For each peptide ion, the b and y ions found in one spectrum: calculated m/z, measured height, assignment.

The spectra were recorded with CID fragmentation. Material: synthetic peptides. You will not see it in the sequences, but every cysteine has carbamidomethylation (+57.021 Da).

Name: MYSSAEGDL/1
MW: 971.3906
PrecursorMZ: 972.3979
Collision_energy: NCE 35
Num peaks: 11
295.111 10 b2
382.143 20 b3
433.193 70 y4
469.175 20 b4
504.230 140 y5
540.212 120 b5
591.262 100 y6
669.255 260 b6
678.294 230 y7
726.276 100 b7
841.303 999 b8

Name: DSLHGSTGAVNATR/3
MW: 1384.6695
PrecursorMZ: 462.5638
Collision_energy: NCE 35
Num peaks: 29
175.119 187 y1
203.066 11 b2
231.127 209 y4 2+
276.167 329 y2
280.661 483 y5 2+
299.135 22 b6 2+
316.150 66 b3
344.690 99 y7 2+
347.204 582 y3
349.659 44 b7 2+
378.170 88 b8 2+
395.214 198 y8 2+
413.688 999 b9 2+
438.730 22 y9 2+
453.209 132 b4
520.244 483 b11 2+
535.771 22 y11 2+
555.762 428 b12 2+
560.315 384 y5
592.313 33 y12 2+
597.263 77 b6
606.286 77 b13 2+
631.352 44 y6
635.829 55 y13 2+
688.374 33 y7
698.310 99 b7
755.332 99 b8
826.369 999 b9
925.437 154 b10

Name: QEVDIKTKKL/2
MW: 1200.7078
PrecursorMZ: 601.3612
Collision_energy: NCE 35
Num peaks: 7
260.197 500 y2
472.204 500 b4
489.340 250 y4
535.814 999 b9 2+
617.434 500 y5
730.519 999 y6
944.614 500 y8

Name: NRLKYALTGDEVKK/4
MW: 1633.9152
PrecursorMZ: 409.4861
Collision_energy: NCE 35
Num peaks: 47
136.079 143 b2 2+
147.113 317 y1
171.448 16 b4 3+
187.642 190 y3 2+
192.621 16 b3 2+
206.787 190 y5 3+
225.803 79 b5 3+
249.482 32 b6 3+
252.163 127 y4 2+
256.669 63 b4 2+
259.476 16 y7 3+
271.151 127 b2
275.208 143 y2
287.176 32 b7 3+
297.171 32 y8 3+
309.676 222 y5 2+
320.859 95 b8 3+
338.200 587 b5 2+
339.866 32 b9 3+
374.276 650 y3
375.205 539 y10 3+
378.208 79 b10 3+
384.235 460 b3
388.711 507 y7 2+
417.903 48 y11 3+
421.223 63 b11 3+
430.261 476 b7 2+
445.253 476 y8 2+
454.245 79 b12 3+
455.598 48 y12 3+
480.785 619 b8 2+
496.944 301 b13 3+
503.319 951 y4
507.631 270 y13 3+
509.296 190 b9 2+
512.330 650 b4
562.303 809 y10 2+
566.809 999 b10 2+
618.346 159 y5
626.351 48 y11 2+
631.330 222 b11 2+
675.367 460 y6
680.865 79 b12 2+
682.893 32 y12 2+
746.431 16 b6
776.415 190 y7
889.499 48 y8

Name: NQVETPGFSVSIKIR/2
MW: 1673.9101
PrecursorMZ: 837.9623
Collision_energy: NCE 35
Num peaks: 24
243.109 40 b2
288.203 20 y2
342.177 110 b3
416.298 50 y3
471.220 60 b4
529.382 20 y4
552.332 60 y10 2+
572.267 70 b5
602.856 40 y11 2+
616.414 90 y5
667.377 30 y12 2+
715.482 30 y6
716.912 120 y13 2+
780.941 50 y14 2+
802.515 120 y7
873.410 20 b8
949.583 30 y8
1006.604 50 y9
1103.657 999 y10
1204.705 300 y11
1259.627 10 b12
1333.747 260 y12
1432.816 110 y13
1500.806 30 b14

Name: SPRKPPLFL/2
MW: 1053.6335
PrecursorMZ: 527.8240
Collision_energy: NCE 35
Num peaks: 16
279.170 117 y2
283.674 21 b5 2+
332.200 32 b6 2+
341.193 42 b3
357.731 53 y6 2+
388.742 478 b7 2+
435.782 42 y7 2+
462.277 999 b8 2+
469.288 159 b4
484.308 42 y8 2+
489.307 53 y4
566.341 32 b5
586.360 149 y5
663.394 21 b6
714.455 32 y6
776.478 191 b7

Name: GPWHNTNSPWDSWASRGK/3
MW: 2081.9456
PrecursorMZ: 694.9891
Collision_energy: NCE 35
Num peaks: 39
296.635 29 b5 2+
341.161 88 b3
352.696 88 y6 2+
360.235 59 y3
396.212 206 y7 2+
404.180 88 b7 2+
447.267 206 y4
447.696 118 b8 2+
453.725 118 y8 2+
478.220 176 b4
496.223 88 b9 2+
518.305 529 y5
546.765 176 y9 2+
589.262 147 b10 2+
592.263 235 b5
595.291 617 y10 2+
638.807 881 y11 2+
646.776 382 b11 2+
704.384 235 y6
746.352 382 y13 2+
783.331 206 b13 2+
791.416 529 y7
803.374 999 y14 2+
807.353 323 b7
818.850 235 b14 2+
862.366 88 b15 2+
871.903 764 y15 2+
894.385 411 b8
906.443 500 y8
940.417 382 b16 2+
964.943 411 y16 2+
968.927 264 b17 2+
991.438 59 b9
1013.469 88 y17 2+
1092.522 59 y9
1177.517 59 b10
1189.575 88 y10
1276.607 29 y11
1292.544 88 b11

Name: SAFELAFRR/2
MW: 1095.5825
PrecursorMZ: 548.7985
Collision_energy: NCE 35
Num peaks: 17
159.076 20 b2
175.119 360 y1
275.166 40 y4 2+
306.145 210 b3
331.708 999 y5 2+
396.230 90 y6 2+
435.187 260 b4
461.743 689 b8 2+
469.764 549 y7 2+
478.288 180 y3
505.283 160 y8 2+
619.309 80 b6
662.410 240 y5
766.377 30 b7
791.452 90 y6
922.478 959 b8
938.521 30 y7

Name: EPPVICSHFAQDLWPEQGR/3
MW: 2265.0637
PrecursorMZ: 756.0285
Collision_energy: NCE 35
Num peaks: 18
293.651 60 y5 2+
360.199 30 y3
386.690 80 y6 2+
489.242 30 y4
564.775 10 y9 2+
569.771 20 b10 2+
586.294 999 y5
673.828 30 y11 2+
691.314 20 b12 2+
747.856 50 b13 2+
772.374 360 y6
785.873 20 y13 2+
840.896 220 b14 2+
865.889 110 y14 2+
885.458 30 y7
922.431 70 y15 2+
1000.485 30 y8
1020.491 100 y17 2+

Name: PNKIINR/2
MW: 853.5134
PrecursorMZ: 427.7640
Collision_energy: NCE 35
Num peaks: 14
175.119 100 y1
212.103 370 b2
227.145 20 b4 2+
289.162 130 y2
322.216 150 y5 2+
340.198 240 b3
379.238 420 y6 2+
402.246 859 y3
453.282 290 b4
515.330 999 y4
566.366 50 b5
643.425 629 y5
680.409 40 b6
757.468 110 y6

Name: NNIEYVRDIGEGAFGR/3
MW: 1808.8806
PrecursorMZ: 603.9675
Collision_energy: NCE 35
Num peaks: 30
229.093 90 b2
232.140 20 y2
342.177 130 b3
379.209 80 y3
445.230 20 b7 2+
450.246 50 y4
471.220 40 b4
502.743 40 b8 2+
507.267 160 y5
539.275 120 y10 2+
559.285 140 b9 2+
587.796 60 b10 2+
588.810 130 y11 2+
634.283 20 b5
636.310 60 y6
652.318 120 b11 2+
670.341 290 y12 2+
680.828 80 b12 2+
693.331 310 y7
716.347 110 b13 2+
733.352 20 b6
734.863 999 y13 2+
789.881 40 b14 2+
791.405 609 y14 2+
806.416 20 y8
818.392 10 b15 2+
848.426 20 y15 2+
921.442 10 y9
1004.480 30 b8
1117.564 10 b9